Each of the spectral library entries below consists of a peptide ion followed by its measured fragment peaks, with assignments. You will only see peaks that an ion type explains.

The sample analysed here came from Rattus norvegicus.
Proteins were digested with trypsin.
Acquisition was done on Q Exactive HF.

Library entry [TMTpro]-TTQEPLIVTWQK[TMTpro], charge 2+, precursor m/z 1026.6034
```text
159.092; 4 "imm W",
211.144; 4 "int. PL",
305.214; 15 "cleaved tag",
324.228; 4 "int. PLI",
378.267; 3 "a1",
406.262; 23 "b1",
423.296; 3 "int. PLIV",
451.320; 44 "y1",
507.310; 12 "b2",
562.352; 8 "y2-NH3",
579.379; 30 "y2",
607.373; 6 "a3",
617.357; 5 "b3-H2O",
635.369; 30 "b3",
736.416; 21 "a4",
746.400; 3 "b4-H2O",
764.411; 100 "b4",
765.459; 41 "y3",
861.463; 9 "b5",
866.505; 64 "y4",
946.554; 14 "a6",
965.574; 45 "y5",
974.548; 50 "b6",
1017.598; 9 "prec-H2O++",
1059.637; 14 "a7",
1078.658; 17 "y6",
1087.632; 58 "b7",
1168.685; 3 "b8-H2O",
1186.701; 43 "b8",
1191.741; 3 "y7",
1269.739; 13 "b9-H2O",
1288.796; 59 "y8",
1399.829; 3 "y9-H2O",
1417.840; 10 "y9",
1445.840; 3 "a10",
1455.819; 5 "b10-H2O",
1473.828; 5 "b10",
1545.901; 4 "y10",
1601.884; 9 "b11",
1646.944; 7 "y11"
```
P(correct): 99%

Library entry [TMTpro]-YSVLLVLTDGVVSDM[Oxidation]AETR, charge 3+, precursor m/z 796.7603
```text
136.076; 2 "imm Y",
175.119; 4 "y1",
185.165; 3 "int. VL-CO",
213.160; 3 "int. VL",
215.139; 2 "int. LT",
217.082; 2 "int. TD",
259.140; 2 "y2-NH3",
274.104; 4 "int. TDG",
276.167; 8 "y2",
305.215; 2 "cleaved tag",
387.186; 2 "int. LTDG",
468.278; 4 "b1",
476.247; 3 "y4",
537.300; 2 "b2-H2O",
555.311; 6 "b2",
559.284; 10 "y5-CH4SO",
623.282; 5 "y5",
626.384; 3 "a3",
636.368; 4 "b3-H2O",
654.379; 39 "b3",
674.312; 5 "y6-CH4SO",
738.309; 5 "y6",
739.468; 2 "a4",
761.343; 18 "y7-CH4SO",
767.463; 100 "b4",
825.341; 19 "y7",
852.552; 3 "a5",
860.411; 26 "y8-CH4SO",
880.547; 92 "b5",
924.409; 23 "y8",
951.621; 2 "a6",
959.481; 4 "y9-CH4SO",
979.616; 40 "b6",
1016.501; 20 "y10-CH4SO",
1023.477; 3 "y9",
1080.500; 11 "y10",
1092.700; 7 "b7",
1131.529; 13 "y11-CH4SO",
1193.748; 3 "b8",
1195.527; 8 "y11",
1232.577; 17 "y12-CH4SO",
1278.564; 2 "y12-H2O",
1296.575; 10 "y12",
1345.661; 7 "y13-CH4SO",
1347.784; 2 "b10-H2O",
1365.798; 4 "b10",
1409.660; 3 "y13"
```
P(correct): 99%